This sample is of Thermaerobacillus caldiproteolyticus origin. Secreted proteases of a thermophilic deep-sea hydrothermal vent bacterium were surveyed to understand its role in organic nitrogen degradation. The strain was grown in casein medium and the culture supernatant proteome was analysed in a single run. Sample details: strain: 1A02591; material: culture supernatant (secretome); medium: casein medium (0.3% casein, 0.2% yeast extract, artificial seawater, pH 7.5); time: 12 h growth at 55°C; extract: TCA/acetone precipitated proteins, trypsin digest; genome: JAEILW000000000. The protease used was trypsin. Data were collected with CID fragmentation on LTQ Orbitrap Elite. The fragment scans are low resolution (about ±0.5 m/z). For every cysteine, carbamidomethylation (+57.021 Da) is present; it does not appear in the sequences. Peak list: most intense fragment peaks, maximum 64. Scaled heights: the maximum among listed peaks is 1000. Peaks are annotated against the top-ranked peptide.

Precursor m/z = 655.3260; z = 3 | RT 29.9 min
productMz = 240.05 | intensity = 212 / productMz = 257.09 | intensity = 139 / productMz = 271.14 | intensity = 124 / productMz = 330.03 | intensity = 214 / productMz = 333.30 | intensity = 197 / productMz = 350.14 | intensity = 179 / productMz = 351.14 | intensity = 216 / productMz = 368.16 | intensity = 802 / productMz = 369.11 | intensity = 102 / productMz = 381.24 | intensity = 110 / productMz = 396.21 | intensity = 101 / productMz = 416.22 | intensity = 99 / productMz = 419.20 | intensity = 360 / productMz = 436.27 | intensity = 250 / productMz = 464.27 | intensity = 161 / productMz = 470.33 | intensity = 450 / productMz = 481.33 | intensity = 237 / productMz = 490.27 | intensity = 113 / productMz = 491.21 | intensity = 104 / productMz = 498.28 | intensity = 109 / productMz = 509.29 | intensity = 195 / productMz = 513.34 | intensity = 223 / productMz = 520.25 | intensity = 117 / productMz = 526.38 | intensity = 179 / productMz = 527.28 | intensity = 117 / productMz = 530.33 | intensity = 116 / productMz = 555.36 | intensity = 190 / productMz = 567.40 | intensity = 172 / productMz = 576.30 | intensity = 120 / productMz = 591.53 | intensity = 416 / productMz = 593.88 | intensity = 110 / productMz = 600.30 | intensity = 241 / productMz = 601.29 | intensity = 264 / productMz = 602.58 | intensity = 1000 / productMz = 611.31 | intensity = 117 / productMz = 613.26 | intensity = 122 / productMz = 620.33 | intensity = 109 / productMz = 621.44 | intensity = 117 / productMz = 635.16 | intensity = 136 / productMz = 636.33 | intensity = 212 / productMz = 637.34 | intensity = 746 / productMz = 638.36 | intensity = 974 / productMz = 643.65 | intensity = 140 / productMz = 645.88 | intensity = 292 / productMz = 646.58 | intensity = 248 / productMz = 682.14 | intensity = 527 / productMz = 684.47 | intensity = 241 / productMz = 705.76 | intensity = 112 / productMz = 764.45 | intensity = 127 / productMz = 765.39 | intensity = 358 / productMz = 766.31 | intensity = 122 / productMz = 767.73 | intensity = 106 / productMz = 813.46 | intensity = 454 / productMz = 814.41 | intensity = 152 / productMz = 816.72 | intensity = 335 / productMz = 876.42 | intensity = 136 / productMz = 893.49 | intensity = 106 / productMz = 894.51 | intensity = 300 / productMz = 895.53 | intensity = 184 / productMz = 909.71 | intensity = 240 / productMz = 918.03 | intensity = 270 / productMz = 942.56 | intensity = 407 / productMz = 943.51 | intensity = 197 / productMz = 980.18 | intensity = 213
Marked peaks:
| m/z | ion |
|---|---|
| 333.30 | y3 |
| 555.36 | b5 |
| 576.30 | y10 2+ |
| 591.53 | b10-H2O 2+ |
| 600.30 | b10 2+ |
| 602.58 | y6 |
| 682.14 | b11 2+ |
| 684.47 | b6 |
| 765.39 | y7 |
| 766.31 | y7 iso1 |
| 813.46 | b7 |
| 814.41 | b7 iso1 |
| 816.72 | b14 2+ |
| 894.51 | y8 |
| 895.53 | y8 iso1 |
| 909.71 | b16 2+ |
| 942.56 | b8 |
| 943.51 | b8 iso1 |
Top candidate: VLRGEEEEKEYPGN(+0.98)SVK
Probability: 95%
Chemical formula: C84H134N22O32
Calculated monoisotopic mass: 1962.9535 Da
Precursor error: +1.4 ppm
Matched intensity: 37%
Cleavages seen: 9 of 16
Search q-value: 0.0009
Organism: Thermaerobacillus caldiproteolyticus
Order not shown by the fragments: V1-E5, P12-N14, S15-V16